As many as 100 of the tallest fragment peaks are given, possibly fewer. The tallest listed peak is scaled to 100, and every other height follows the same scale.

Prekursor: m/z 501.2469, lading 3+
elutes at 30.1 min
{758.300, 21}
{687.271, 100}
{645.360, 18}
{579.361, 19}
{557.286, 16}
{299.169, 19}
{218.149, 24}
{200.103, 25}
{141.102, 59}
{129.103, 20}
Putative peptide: RGDGDADAVAQVEAK
Confidence: good, 90%
Mods: none
Elemental formula: C60H100N20O25
Calculated monoisotopic mass: 1500.7168 Da
Explained intensity: 76%
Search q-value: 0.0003
Peak identities:
| m/z | ion |
|---|---|
| 218.149 | y2 |
| 645.360 | y6 |
| 687.271 | b7 |
| 758.300 | b8 |
| 129.103 | y1-H2O |
| 557.286 | y5-NH3 |
| 200.103 | AQ internal |
| 299.169 | VAQ internal |

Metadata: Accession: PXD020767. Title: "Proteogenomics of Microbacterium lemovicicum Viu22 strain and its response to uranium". The sample material stems from Microbacterium sp. LEw-1055. Experimental condition: strain: Viu22. Proteolytic enzyme: trypsin. Run on Q Exactive HF.